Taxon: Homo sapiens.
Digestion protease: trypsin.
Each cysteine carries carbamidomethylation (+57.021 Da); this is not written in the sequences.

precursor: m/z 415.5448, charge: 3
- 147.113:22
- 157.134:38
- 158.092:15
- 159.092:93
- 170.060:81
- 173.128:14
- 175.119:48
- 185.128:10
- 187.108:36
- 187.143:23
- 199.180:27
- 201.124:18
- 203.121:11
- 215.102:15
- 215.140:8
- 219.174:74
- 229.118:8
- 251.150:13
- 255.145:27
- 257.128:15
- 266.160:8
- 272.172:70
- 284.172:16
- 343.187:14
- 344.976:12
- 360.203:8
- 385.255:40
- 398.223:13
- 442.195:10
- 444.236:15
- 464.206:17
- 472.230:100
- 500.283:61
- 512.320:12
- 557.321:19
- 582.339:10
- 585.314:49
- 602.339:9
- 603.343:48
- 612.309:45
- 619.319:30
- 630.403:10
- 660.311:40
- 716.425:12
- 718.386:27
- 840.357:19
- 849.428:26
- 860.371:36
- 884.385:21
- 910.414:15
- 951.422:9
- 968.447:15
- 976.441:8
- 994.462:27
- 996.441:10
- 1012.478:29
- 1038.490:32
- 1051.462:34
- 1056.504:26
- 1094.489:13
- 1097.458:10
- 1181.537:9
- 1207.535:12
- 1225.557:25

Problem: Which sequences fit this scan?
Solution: RWELCDIPR
Estimated confidence: 99%
Lower-ranked matches: nothing close

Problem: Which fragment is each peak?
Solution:
b3: 472.230
immonium W: 159.092
y2: 272.172
y4: 500.283
b4: 585.314
y1: 175.119
y3: 385.255
y5: 660.311
b6: 860.371
y2-NH3: 255.145
a4: 557.321
a3: 444.236
y1-NH3: 158.092
b2: 343.187

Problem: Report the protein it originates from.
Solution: Plasminogen (PLG, P00747), residues 253 to 261.